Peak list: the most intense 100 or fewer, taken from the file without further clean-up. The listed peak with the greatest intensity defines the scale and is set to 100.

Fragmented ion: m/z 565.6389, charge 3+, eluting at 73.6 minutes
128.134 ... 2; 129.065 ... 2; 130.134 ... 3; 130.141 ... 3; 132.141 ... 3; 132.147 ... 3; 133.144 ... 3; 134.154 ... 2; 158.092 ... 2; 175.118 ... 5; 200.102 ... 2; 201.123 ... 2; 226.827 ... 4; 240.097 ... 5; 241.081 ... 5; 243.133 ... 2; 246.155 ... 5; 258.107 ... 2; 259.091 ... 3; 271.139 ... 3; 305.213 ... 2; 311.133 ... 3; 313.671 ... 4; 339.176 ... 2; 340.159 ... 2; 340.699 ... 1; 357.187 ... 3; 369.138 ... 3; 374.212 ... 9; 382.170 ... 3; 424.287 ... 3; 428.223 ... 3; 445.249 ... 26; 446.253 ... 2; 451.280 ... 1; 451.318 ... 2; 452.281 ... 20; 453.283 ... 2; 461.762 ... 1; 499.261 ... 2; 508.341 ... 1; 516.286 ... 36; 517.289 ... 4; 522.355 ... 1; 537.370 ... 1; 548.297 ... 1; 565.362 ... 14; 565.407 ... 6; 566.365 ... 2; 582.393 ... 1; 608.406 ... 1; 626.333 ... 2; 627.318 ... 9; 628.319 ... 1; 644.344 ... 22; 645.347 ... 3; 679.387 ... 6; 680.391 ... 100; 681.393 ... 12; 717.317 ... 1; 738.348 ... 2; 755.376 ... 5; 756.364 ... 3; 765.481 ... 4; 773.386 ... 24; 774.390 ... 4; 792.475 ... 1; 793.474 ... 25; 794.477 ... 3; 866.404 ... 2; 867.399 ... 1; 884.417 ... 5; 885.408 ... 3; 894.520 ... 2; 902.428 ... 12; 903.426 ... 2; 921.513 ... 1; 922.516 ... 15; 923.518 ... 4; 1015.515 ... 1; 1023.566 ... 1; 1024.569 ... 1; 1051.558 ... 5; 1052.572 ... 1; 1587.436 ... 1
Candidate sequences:
- (tmtpro)-FLDIEEQAAQAR: firm
Modifications: a TMTpro tag on the N-terminus
Bond coverage: 10 of 11
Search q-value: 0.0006
Observed mass: 1693.895 Da
Assignments:
175.12 y1 +R
246.16 y2 +A
374.21 y3 +Q
445.25 y4 +A
516.29 y5 +A
644.34 y6 +Q
773.39 y7 +E
902.43 y8 +E
1015.52 y9 +I
339.18 y9+++
452.28 b1 +(tmtpro)-F
680.39 b3 +LD
793.47 b4 +I
922.52 b5 +E
1051.56 b6 +E
158.09 y1-NH3
357.19 y3-NH3
428.22 y4-NH3
499.26 y5-NH3
627.32 y6-NH3
755.38 y7-H2O
756.36 y7-NH3
884.42 y8-H2O
885.41 y8-NH3
424.29 a1
537.37 a2
765.48 a4
894.52 a5
1023.57 a6
200.10 internal QA
240.10 internal EQ-H2O
241.08 internal EE-H2O
243.13 internal IE
258.11 internal EQ
259.09 internal EE
271.14 internal QAA
305.21 intact tag
128.13 reporter ion
130.13 reporter ion
130.14 reporter ion
132.14 reporter ion
132.15 reporter ion
133.14 reporter ion
134.15 reporter ion
446.25 y4 isotope
453.28 b1 isotope
517.29 y5 isotope
628.32 y6-NH3 isotope
645.35 y6 isotope
681.39 b3 isotope
774.39 y7 isotope
794.48 b4 isotope
903.43 y8 isotope
923.52 b5 isotope
1024.57 a6 isotope

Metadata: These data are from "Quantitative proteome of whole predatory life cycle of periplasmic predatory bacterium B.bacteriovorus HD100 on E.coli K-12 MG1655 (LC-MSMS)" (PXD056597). Species of origin: Bdellovibrio bacteriovorus HD100. Protease: trypsin. Instrument | Orbitrap Fusion Lumos.